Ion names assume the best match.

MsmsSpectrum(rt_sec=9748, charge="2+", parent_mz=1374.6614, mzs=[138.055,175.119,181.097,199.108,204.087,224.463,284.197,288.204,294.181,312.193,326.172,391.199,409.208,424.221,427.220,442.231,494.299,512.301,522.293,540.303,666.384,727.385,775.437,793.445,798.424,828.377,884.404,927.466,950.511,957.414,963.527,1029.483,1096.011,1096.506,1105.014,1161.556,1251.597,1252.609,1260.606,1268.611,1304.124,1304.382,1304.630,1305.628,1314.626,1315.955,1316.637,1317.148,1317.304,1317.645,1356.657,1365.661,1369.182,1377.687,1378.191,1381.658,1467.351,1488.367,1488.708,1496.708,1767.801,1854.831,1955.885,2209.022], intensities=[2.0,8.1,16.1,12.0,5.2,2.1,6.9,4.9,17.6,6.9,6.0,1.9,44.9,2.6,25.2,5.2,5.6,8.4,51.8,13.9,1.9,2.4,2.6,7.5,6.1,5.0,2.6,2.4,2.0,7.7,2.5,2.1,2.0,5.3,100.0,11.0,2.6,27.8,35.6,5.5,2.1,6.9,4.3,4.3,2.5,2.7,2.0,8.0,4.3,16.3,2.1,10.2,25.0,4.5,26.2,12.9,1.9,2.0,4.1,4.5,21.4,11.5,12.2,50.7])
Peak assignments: 175.119 is y1+; 181.097 is internal PT-H2O; 199.108 is internal PT; 288.204 is y2+; 294.181 is internal LPT-H2O; 312.193 is internal LPT; 326.172 is b3+; 409.208 is b4-H2O+; 427.220 is b4+; 442.231 is internal PGVTS; 522.293 is b5-H2O+; 540.303 is b5+; 727.385 is y6+; 775.437 is b8-H2O+; 793.445 is b8+; 798.424 is y7+; 884.404 is y16++; 927.466 is y8+; 1096.011 is y21-H2O++; 1096.506 is y21-NH3++; 1105.014 is y21++; 1161.556 is y22++; 1251.597 is y24-H2O++; 1252.609 is y11+; 1260.606 is y24++; 1317.148 is y25++; 1317.645 is y25++ isotope; 1365.661 is parent-H2O++; 1381.658 is y12+; 1496.708 is b15+; 1767.801 is y16+; 1854.831 is y17+; 1955.885 is y18+; 2209.022 is y21+
Suggested sequence: DLPTIPGVTSPSSDEPPMEASQSHLR
ID confidence: 99%
Chemical formula: C116H186N32O43S
Monoisotopic mass: 2747.3072 Da
Error: +0.4 ppm
Share of listed intensity explained: 78%
Bond coverage: 15 of 25
Taxon: Homo sapiens
Neutral mass: 2747.308 Da
Residues whose order the peaks leave open: P6-V8, P11-D14, P16-M18, S21-H24

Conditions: Sample from Homo sapiens. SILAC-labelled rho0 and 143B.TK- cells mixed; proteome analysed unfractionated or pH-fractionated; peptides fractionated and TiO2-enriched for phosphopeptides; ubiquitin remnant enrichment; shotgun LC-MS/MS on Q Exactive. Experimental condition: material: cells; strain: 143B.TK- and its rho0 derivative (mixed); method: SILAC labelling, Q Exactive; silac mix: rho0 cells versus parental 143B.TK- cells. The protease here was trypsin. Tandem mass spectra were obtained by HCD.